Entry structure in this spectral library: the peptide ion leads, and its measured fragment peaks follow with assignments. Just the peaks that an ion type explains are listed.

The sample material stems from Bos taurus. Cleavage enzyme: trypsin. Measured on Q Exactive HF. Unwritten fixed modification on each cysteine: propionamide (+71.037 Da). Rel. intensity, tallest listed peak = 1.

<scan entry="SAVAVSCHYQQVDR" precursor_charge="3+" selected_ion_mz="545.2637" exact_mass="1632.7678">
<mzs>131.082 143.118 159.076 171.113 175.119 258.146 473.229 560.246 603.767 645.334 653.298 688.821 689.321 738.353 808.395 945.455 1206.529</mzs>
<intensities>0.80 0.46 0.59 0.49 0.51 0.58 0.23 0.42 1.00 0.31 0.88 0.70 0.81 0.22 0.36 0.30 0.39</intensities>
<ion>"a2" "int(AV-CO)" "b2" "int(AV)" "y1" "b3" "y7^2" "y8^2" "y9^2" "y5" "y10^2" "y11^2" "b7" "y12^2" "y6" "y7" "y9"</ion>
</scan>
Certainty: confident

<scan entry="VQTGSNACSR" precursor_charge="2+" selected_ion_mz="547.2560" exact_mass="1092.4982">
<mzs>101.072 175.119 200.138 211.108 228.134 230.112 262.151 329.181 424.683 436.194 488.719 507.234 621.274 708.306 765.324 866.379</mzs>
<intensities>0.09 0.18 0.12 0.30 0.64 0.06 0.09 0.11 0.09 0.11 0.13 0.08 0.14 0.10 0.37 1.00</intensities>
<ion>"imm Q" "y1" "a2" "b2-NH3" "b2" "int(QT)" "y2" "b3" "y8-H2O^2" "y3" "y9-H2O^2" "y4" "y5" "y6" "y7" "y8"</ion>
</scan>
Certainty: confident

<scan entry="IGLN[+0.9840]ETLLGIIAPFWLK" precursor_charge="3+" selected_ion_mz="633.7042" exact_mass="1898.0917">
<mzs>159.091 245.129 345.703 431.209 446.276 611.304 629.310 690.394 724.386 742.393 761.432 874.512 894.492 912.500 1025.574 1044.627</mzs>
<intensities>0.15 0.15 0.35 0.28 0.30 0.19 0.23 1.00 0.15 0.34 0.66 0.63 0.29 0.35 0.12 0.20</intensities>
<ion>"imm W" "int(PF)" "y5^2" "int(PFW)" "y3" "b6-H2O" "b6" "y5" "b7-H2O" "b7" "y6" "y7" "b9-H2O" "b9" "b10" "y9"</ion>
</scan>
Certainty: fairly confident

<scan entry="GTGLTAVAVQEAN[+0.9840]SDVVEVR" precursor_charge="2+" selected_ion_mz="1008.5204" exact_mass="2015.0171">
<mzs>175.119 216.097 274.187 483.250 600.343 601.366 653.362 803.425 1118.532 1246.601 1345.667 1416.693</mzs>
<intensities>0.34 0.34 0.54 0.38 0.52 0.38 0.52 0.60 0.51 0.89 0.84 1.00</intensities>
<ion>"y1" "b3" "y2" "b6-H2O" "b7" "y5" "b8-H2O" "y7" "y10" "y11" "y12" "y13"</ion>
</scan>
Certainty: confident